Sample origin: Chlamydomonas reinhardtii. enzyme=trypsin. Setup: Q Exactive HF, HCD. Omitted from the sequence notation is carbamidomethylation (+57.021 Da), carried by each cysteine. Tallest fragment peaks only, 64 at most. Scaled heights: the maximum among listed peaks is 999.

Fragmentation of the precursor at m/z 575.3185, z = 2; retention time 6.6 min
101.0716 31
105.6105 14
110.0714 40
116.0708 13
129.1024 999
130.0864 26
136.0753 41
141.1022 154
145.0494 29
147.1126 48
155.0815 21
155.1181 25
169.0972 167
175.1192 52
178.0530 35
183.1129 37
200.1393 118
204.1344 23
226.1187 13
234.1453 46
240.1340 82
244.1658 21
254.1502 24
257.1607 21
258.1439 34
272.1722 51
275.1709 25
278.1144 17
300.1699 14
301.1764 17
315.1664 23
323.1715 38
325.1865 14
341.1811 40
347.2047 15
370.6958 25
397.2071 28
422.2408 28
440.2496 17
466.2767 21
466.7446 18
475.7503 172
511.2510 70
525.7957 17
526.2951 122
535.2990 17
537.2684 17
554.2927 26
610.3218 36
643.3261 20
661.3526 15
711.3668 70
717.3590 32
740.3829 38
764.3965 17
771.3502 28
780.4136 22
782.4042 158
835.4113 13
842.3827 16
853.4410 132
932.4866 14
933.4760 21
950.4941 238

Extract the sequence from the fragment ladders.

Precursor (2+) at m/z 575.3185: neutral mass 1148.622 Da.

The y ions, taken from the C-terminus, build up from water plus a proton (19.018):
y1 147.1126: +128.0948 = K
y2 234.1453: +87.0327 = S
y3 397.2071: +163.0618 = Y
y4 511.2510: +114.0439 = N
y5 610.3218: +99.0708 = V
y6 711.3668: +101.0450 = T
y7 782.4042: +71.0374 = A
y8 853.4410: +71.0368 = A
y9 950.4941: +97.0531 = P
Going from the last y ion to the whole peptide (MH+): 199.14 = possibly A + K (order not shown)

Result: [199.14 Da]PAATVNYSK, incomplete where a mass is shown.

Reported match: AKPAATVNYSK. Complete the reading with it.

AK weighs 199.132, for the gap of 199.14.
The peptide's calculated mass is 1148.619 Da.

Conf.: near certain, 99%
Explained peaks:
y1-H2O	129.1024
y9	950.4941
y9^2	475.7503
y7	782.4042
y8	853.4410
b2	200.1393
internal PAA	240.1340
y4	511.2510
y6	711.3668
y1	147.1126
y2	234.1453
Y immonium	136.0753
internal PAAT	341.1811
b2-NH3	183.1129
y5	610.3218
b5-NH3	422.2408
y3	397.2071
y1-NH3	130.0864
internal PAATVN	554.2927
internal TVN	315.1664
y9-NH3	933.4760
y9-H2O^2	466.7446
y7-H2O	764.3965
internal PAATV	440.2496
y9-H2O	932.4866